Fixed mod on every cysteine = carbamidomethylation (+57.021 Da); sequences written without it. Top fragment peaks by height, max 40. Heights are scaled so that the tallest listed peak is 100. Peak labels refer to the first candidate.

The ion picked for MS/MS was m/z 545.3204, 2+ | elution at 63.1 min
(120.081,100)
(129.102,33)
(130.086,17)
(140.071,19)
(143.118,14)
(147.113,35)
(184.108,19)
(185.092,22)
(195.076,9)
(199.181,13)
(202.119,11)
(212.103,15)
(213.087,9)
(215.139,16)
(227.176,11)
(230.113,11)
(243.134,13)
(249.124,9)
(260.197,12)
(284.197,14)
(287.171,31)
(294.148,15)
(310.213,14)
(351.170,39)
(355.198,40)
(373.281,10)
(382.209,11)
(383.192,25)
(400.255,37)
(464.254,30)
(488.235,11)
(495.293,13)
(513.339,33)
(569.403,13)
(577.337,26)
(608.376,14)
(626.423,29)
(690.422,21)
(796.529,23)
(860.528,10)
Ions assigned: 147.11 y1 +K | 294.15 y2 +M(ox) | 351.17 y3 +G | 464.25 y4 +L | 577.34 y5 +L | 690.42 y6 +L | 860.53 y8 +GL | 230.11 b2 +QT | 129.10 y1-H2O | 130.09 y1-NH3 | 287.17 y3-CH4SO | 400.26 y4-CH4SO | 513.34 y5-CH4SO | 626.42 y6-CH4SO | 796.53 y8-CH4SO | 212.10 b2-H2O | 213.09 b2-NH3 | 382.21 b4-H2O | 383.19 b4-NH3 | 495.29 b5-H2O | 608.38 b6-H2O | 202.12 a2 | 284.20 int(GLL)
Hits:
1) QTGLLLLGM(ox)K (confident, 99%)
Modifications: oxidation on M9
Monoisotopic mass: 1088.6264 Da
Backbone bonds with an ion: 7 of 9
Observed mass: 1088.626 Da

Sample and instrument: This one is from Homo sapiens. Sample details: clinical group: histologically normal; time: adult; material: liver; extract: basic reversed-phase peptide fractionation; method: basic reversed-phase fractionation, LTQ Orbitrap Elite; fraction: 06. The protease used was trypsin. The method of fragmentation was HCD.